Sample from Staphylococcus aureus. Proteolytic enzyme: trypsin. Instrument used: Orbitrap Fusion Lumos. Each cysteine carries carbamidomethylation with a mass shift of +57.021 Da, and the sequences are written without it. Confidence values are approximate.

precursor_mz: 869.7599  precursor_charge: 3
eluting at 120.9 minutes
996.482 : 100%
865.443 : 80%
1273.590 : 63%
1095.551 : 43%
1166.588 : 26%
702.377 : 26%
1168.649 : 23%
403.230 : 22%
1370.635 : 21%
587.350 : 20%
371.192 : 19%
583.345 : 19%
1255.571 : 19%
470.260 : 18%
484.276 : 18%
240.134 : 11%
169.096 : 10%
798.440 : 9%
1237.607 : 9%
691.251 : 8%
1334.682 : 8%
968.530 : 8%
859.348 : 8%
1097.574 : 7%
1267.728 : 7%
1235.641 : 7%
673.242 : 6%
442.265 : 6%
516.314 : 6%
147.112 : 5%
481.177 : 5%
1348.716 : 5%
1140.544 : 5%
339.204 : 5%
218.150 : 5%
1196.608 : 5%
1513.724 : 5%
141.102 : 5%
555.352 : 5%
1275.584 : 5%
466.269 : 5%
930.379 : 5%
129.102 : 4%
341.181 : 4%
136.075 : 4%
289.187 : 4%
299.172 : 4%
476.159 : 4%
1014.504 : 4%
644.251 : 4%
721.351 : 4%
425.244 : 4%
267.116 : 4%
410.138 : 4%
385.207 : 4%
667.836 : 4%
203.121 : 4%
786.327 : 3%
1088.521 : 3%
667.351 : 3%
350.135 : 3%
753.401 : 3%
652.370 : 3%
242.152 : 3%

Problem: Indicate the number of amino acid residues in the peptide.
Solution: The peptide is 26 residues long.

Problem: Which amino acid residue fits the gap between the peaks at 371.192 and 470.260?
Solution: Gap of 99.068 observed, consistent with residue mass 99.068 for valine (V).

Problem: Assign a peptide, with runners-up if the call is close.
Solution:
  VGVDVISQSEGSDPAAVMYDAINAAK (99%)

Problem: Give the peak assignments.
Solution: y1 (147.112), y2 (218.150), y3 (289.187), y4 (403.230), y5 (516.314), y6 (587.350), y7 (702.377), y8 (865.443), y9 (996.482), y10 (1095.551), y11 (1166.588), y13 (1334.682), y13++ (667.836), b4 (371.192), b5 (470.260), b6 (583.345), b8 (798.440), b10 (1014.504), b13 (1273.590), b14 (1370.635), b7-H2O (652.370), b12-H2O (1140.544), b13-H2O (1255.571), a2 (129.102), a5 (442.265), a6 (555.352), int. PA-CO (141.102), int. PA (169.096), int. PAA (240.134), int. AAV (242.152), int. AIN (299.172), int. PAAV (339.204), int. YDA (350.135), int. MYD (410.138), int. MYDA (481.177), imm. Y (136.075)